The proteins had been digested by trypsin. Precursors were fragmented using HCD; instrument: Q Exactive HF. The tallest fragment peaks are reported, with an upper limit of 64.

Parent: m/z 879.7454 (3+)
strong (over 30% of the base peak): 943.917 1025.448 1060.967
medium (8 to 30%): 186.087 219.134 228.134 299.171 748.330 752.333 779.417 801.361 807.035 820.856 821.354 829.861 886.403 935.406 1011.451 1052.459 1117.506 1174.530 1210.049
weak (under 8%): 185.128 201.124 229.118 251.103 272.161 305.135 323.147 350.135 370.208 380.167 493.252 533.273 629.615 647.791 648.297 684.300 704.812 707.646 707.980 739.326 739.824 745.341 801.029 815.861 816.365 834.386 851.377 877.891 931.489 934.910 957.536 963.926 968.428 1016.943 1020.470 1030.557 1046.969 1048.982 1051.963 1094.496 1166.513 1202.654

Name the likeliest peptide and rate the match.
ANHGLSGDARDEANSYLDYAINALS [0.99]

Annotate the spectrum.
943.92 is b18^2; 1060.97 is b20^2; 1025.45 is b19^2; 299.17 is AIN internal; 829.86 is b16^2; 886.40 is b17^2; 748.33 is b15^2; 1210.05 is b23^2; 1052.46 is b20-NH3^2; 1117.51 is b21^2; 228.13 is IN internal; 821.35 is b16-NH3^2; 219.13 is y2; 752.33 is b8; 1174.53 is b22^2; 820.86 is b16-H2O^2; 186.09 is b2; 935.41 is b18-NH3^2; 185.13 is AI internal; 323.15 is b3; 704.81 is b14^2; 493.25 is b5; 1051.96 is b20-H2O^2; 739.82 is b15-H2O^2 13C; 1016.94 is b19-NH3^2; 370.21 is AINA internal; 739.33 is b15-H2O^2; 380.17 is b4; 648.30 is b13^2 13C; 251.10 is SY internal; 229.12 is LD internal; 201.12 is y2-H2O; 305.14 is b3-H2O; 934.91 is b18-H2O^2; 350.14 is DYA internal; 272.16 is y3-H2O; 647.79 is b13^2; 1094.50 is b11; 877.89 is b17-NH3^2; 1020.47 is y19-H2O^2

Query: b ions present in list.
b2, b3, b4, b5, b8, b11, b13, b14, b15, b16, b17, b18, b19, b20, b21, b22 and b23.

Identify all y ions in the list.
y2.